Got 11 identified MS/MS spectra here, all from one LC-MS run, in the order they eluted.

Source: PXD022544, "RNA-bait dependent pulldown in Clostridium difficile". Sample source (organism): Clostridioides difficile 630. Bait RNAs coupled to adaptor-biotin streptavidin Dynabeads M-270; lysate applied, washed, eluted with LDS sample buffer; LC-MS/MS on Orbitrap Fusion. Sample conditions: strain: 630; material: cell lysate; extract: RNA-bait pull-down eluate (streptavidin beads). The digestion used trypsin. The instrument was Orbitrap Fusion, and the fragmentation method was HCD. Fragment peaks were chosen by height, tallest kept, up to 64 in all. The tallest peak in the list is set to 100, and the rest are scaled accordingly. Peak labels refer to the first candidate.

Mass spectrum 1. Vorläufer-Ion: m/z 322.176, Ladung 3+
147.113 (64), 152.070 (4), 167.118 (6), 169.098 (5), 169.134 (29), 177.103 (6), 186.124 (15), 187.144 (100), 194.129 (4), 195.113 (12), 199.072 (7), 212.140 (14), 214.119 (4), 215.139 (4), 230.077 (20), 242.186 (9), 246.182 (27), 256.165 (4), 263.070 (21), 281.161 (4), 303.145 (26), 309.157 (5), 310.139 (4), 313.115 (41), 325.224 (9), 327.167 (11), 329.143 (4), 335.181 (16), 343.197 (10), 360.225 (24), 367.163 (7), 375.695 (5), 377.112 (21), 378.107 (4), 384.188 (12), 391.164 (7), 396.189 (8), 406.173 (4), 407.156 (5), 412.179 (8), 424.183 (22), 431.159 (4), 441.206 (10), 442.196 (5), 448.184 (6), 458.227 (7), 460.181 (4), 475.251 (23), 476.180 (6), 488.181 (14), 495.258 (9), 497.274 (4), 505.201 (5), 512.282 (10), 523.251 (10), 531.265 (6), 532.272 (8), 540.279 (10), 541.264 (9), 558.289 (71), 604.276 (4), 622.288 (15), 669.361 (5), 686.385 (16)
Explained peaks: a_2 = 187.144 | y_5-64 = 558.289 | y_1 = 147.113 | y_2 = 246.182 | y_3 = 360.225 | y_4 = 475.251 | internal-M(ox)DN = 377.112 | y_6-64 = 686.385 | y_5 = 622.288 | y_3-17 = 343.197 | b_3-18 = 325.224 | internal-KM(ox)D = 391.164 | y_4-17 = 458.227 | internal-M(ox)DNV = 476.180 | y_6^2+ = 375.695 | b_2 = 215.139 | y_5-18 = 604.276 | internal-DNV = 329.143
Call: TLKM(ox)DNVK (prob. 99%)
Molecular formula: C40H73N11O14S
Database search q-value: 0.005
Stretches of unproven order: T1-L2

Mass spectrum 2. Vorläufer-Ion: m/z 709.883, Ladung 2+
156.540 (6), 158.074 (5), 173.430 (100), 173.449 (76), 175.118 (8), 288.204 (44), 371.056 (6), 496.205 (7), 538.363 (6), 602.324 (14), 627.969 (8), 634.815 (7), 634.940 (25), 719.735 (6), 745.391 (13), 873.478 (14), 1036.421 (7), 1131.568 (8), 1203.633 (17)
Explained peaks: y_2 = 288.204 | y_11 = 1203.633 | y_7 = 873.478 | y_11^2+ = 602.324 | y_6 = 745.391 | b_11 = 1131.568 | y_1 = 175.118
Call: SKSGSVKNEVDLR (prob. 90%)
Molecular formula: C58H103N19O22
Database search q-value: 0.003
Stretches of unproven order: S1-K2, S3-V6, N8-D11

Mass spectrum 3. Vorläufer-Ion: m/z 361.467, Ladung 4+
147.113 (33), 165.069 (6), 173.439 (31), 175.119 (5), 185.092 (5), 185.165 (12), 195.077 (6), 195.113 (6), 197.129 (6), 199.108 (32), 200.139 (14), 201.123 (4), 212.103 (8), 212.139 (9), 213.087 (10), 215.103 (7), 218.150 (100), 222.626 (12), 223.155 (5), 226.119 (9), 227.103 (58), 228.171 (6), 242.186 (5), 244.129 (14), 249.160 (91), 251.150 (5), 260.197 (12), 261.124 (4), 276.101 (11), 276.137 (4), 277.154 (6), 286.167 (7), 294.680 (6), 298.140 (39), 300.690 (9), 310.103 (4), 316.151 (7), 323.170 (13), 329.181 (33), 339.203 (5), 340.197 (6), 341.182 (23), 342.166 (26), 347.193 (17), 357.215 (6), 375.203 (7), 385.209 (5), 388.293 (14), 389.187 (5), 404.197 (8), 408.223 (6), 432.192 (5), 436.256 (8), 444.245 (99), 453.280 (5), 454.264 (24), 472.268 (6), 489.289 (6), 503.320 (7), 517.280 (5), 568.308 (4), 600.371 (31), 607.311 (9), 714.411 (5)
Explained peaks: y_1 = 147.113 | y_5 = 600.371 | y_3 = 388.293 | y_2 = 260.197 | a_2 = 185.165 | y_5^2+ = 300.690 | y_4 = 503.320 | y_2-18 = 242.186 | y_6 = 714.411
Call: IVKM(ox)QINPDKIK (prob. 90%)
Molecular formula: C64H115N17O18S
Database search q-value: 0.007
Stretches of unproven order: I1-I6

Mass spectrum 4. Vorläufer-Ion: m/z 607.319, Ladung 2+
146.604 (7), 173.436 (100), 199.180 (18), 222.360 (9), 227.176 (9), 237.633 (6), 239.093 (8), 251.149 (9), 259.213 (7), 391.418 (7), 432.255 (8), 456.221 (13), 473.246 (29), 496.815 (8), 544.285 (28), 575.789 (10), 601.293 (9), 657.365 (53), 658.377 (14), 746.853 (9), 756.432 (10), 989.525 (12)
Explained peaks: y_6 = 657.365 | y_4 = 473.246 | y_5 = 544.285 | y_4-17 = 456.221 | y_7 = 756.432
Call: AASGGNVIAPSNR (prob. 90%)
Molecular formula: C49H84N18O18
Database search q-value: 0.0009
Stretches of unproven order: A1-N6, P10-R13

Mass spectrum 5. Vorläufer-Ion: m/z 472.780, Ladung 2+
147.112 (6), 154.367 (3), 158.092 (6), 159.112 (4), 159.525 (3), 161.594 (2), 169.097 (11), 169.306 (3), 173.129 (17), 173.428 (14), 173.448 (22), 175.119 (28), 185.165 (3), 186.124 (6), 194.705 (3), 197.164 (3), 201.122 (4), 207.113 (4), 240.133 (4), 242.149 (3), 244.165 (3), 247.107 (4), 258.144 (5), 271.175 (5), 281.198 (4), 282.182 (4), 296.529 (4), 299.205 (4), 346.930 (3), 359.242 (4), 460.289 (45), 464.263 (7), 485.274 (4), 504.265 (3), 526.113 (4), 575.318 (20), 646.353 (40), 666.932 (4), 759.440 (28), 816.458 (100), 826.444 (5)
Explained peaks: y_8 = 816.458 | y_4 = 460.289 | y_6 = 646.353 | y_7 = 759.440 | y_1 = 175.119 | y_5 = 575.318 | b_2-17 = 169.097 | parent-17^2+ = 464.263 | b_2 = 186.124 | y_1-17 = 158.092 | y_2-17 = 271.175 | b_3-17 = 282.182 | b_3 = 299.205 | b_5 = 485.274 | b_3-18 = 281.198 | y_3 = 359.242 | internal-GLA = 242.149
Call: KGLADTAIR (prob. 99%)
Molecular formula: C40H73N13O13
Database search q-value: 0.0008
Stretches of unproven order: A7-I8

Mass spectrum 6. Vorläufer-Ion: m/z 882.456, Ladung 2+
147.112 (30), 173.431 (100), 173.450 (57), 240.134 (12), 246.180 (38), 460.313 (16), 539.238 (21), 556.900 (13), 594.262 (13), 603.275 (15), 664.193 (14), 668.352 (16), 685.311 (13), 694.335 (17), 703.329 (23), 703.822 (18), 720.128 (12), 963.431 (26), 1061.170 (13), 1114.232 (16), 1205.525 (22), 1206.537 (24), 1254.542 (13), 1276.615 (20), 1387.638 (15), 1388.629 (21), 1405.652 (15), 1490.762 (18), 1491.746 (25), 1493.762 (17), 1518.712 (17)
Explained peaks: y_2 = 246.180 | y_1 = 147.112 | b_9 = 963.431 | b_13 13C = 1206.537 | b_15^2+ = 703.329 | b_13 = 1205.525 | b_15-17 = 1388.629 | b_11^2+ = 539.238 | b_16 = 1518.712 | y_14^2+ = 668.352 | y_4 = 460.313 | b_13^2+ = 603.275 | b_15 = 1405.652 | b_15-18 = 1387.638 | b_13-18^2+ = 594.262
Call: SQRGGQYGEGGAGVTIVK (prob. 90%)
Molecular formula: C74H122N24O26
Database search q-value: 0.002
Stretches of unproven order: S1-G4, G5-E9, A12-G13

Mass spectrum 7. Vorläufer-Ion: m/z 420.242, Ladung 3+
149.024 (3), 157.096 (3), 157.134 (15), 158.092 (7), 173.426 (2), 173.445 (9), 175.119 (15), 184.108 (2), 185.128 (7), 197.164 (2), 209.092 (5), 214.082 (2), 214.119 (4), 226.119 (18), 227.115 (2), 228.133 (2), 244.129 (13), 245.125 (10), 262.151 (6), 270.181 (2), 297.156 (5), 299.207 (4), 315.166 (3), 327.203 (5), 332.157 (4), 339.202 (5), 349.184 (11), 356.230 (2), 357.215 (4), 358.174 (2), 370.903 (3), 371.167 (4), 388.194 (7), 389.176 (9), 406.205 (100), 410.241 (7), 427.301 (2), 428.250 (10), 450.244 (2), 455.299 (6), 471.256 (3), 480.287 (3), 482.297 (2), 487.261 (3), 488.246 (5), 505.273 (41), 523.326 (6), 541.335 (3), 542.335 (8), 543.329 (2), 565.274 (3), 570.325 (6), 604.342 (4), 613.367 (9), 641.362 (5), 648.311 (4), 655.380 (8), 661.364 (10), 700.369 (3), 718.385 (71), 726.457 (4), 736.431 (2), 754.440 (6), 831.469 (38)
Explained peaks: y_4 = 406.205 | y_8 = 718.385 | y_5 = 505.273 | y_9 = 831.469 | y_1 = 175.119 | a_2 = 157.134 | internal-DK = 244.129 | y_3 = 349.184 | y_7 = 661.364 | y_2-17 = 245.125 | b_4 = 428.250 | y_4-17 = 389.176 | b_7 = 655.380 | b_2 = 185.128 | b_4-18 = 410.241 | y_4-18 = 388.194 | y_1-17 = 158.092 | b_8 = 754.440 | y_2 = 262.151 | b_5-18 = 523.326 | y_5-17 = 488.246 | internal-LGGV = 327.203 | internal-KLG = 299.207 | internal-DKL = 357.215 | y_6 = 604.342 | internal-GGV = 214.119 | y_3-17 = 332.157 | internal-ADK = 315.166 | y_10^2+ = 480.287 | y_8-18 = 700.369 | internal-GV = 157.096 | b_5 = 541.335 | y_5-18 = 487.261 | internal-KLGG = 356.230 | b_8-18 = 736.431 | internal-LGG = 228.133
Call: LADKLGGVVGSSR (prob. 99%)
Molecular formula: C53H95N17O18
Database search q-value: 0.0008
Stretches of unproven order: L1-A2

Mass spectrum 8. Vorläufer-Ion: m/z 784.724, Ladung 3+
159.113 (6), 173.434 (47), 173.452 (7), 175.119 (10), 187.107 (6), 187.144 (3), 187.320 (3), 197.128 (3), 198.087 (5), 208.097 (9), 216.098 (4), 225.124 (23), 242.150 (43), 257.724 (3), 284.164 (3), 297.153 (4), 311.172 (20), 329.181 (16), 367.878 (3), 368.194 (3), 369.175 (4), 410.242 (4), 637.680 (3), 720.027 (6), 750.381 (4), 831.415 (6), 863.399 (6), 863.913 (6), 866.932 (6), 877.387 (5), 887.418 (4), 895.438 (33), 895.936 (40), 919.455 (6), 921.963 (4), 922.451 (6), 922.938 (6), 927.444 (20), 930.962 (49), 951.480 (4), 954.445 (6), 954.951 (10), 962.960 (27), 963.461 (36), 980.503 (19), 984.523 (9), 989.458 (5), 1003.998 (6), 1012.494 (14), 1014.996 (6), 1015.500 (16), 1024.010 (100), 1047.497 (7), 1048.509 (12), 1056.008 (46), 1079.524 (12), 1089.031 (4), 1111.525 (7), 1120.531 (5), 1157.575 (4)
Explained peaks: y_18-64^2+ = 1024.010 | y_16-64^2+ = 930.962 | y_18^2+ = 1056.008 | b_2 = 242.150 | b_16^2+ 13C = 895.936 | y_16^2+ 13C = 963.461 | b_16^2+ = 895.438 | y_16^2+ = 962.960 | b_2-17 = 225.124 | b_3-18 = 311.172 | y_15^2+ = 927.444 | b_3 = 329.181 | y_17^2+ = 1012.494 | y_8 = 1048.509 | y_16-17^2+ 13C = 954.951 | y_1 = 175.119 | y_8-64 = 984.523 | y_18-17^2+ = 1047.497 | y_19-17^2+ = 1111.525 | y_13-64^2+ = 831.415 | y_16-17^2+ = 954.445 | y_13^2+ = 863.399 | b_4-18 = 410.242
Call: LQSVAGAYWRGDENNKM(ox)LQR (prob. 90%)
Molecular formula: C100H158N32O32S
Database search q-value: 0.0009
Stretches of unproven order: L1-Q2, G6-A7, Y8-D12, E13-K16, M17-Q19

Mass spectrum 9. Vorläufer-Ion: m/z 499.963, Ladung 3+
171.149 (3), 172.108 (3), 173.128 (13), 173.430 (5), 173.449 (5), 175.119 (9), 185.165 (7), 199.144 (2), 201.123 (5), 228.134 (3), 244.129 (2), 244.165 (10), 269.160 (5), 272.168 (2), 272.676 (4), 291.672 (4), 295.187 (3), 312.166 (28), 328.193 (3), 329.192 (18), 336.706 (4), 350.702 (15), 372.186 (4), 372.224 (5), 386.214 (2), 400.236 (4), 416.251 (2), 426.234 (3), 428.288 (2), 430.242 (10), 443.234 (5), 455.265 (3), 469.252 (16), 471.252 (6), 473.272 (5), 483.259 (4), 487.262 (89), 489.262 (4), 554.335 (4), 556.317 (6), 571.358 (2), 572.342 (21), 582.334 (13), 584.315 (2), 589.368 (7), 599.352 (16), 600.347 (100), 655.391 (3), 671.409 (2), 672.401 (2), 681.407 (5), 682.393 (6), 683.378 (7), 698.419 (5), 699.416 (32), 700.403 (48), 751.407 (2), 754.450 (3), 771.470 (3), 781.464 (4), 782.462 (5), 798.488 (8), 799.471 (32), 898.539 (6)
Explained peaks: y_6 = 600.347 | y_5 = 487.262 | b_7 = 700.403 | y_7 = 699.416 | b_8 = 799.471 | y_3-17 = 312.166 | b_6 = 572.342 | y_3 = 329.192 | y_5-18 = 469.252 | b_7^2+ = 350.702 | y_6-18 = 582.334 | a_2 = 173.128 | y_4 = 430.242 | y_1 = 175.119 | y_8 = 798.488 | b_7-17 = 683.378 | b_7-18 = 682.393 | b_9 = 898.539 | internal-KSGV = 372.224 | b_2 = 201.123 | y_7-18 = 681.407 | b_5 = 473.272 | b_8^2+ = 400.236 | b_8-18 = 781.464 | internal-SGVQ = 372.186 | b_6-18 = 554.335 | y_6-18^2+ = 291.672 | a_8 = 771.470 | b_5-18 = 455.265 | internal-VV-28 = 171.149 | b_5-18^2+ = 228.134 | b_4 = 416.251 | internal-SGV = 244.129 | a_7 = 672.401 | internal-VV = 199.144
Call: SLKSGVQVVIGTPGR (prob. 99%)
Molecular formula: C65H116N20O20
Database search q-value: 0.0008
Stretches of unproven order: S1-L2, K3-S4, P13-G14

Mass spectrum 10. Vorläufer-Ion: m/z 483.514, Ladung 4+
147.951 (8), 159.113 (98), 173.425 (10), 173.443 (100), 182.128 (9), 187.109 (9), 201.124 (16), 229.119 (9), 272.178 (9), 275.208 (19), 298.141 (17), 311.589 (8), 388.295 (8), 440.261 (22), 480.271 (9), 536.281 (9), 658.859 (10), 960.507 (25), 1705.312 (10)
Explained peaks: a_2 = 159.113 | y_8 = 960.507 | y_2 = 275.208 | internal-SI = 201.124 | y_11^2+ = 658.859 | internal-ID = 229.119 | b_2 = 187.109 | y_3 = 388.295
Call: SVIDSILDKADEQEIKK (prob. 90%)
Molecular formula: C83H143N21O31
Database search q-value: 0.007
Stretches of unproven order: S1-V2, I3-I6, L7-K9, A10-E14

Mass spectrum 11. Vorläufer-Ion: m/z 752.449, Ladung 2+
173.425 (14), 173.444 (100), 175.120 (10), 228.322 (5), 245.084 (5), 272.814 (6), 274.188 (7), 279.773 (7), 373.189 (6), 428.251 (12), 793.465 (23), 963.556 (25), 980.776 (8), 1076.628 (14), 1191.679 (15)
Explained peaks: y_9 = 963.556 | y_7 = 793.465 | y_11 = 1191.679 | y_10 = 1076.628 | b_4 = 428.251 | y_1 = 175.120
Call: IAKDLGIGLATLYR (prob. 90%)
Molecular formula: C69H118N18O19
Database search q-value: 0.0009
Stretches of unproven order: I1-K3, G6-I7, G8-Y13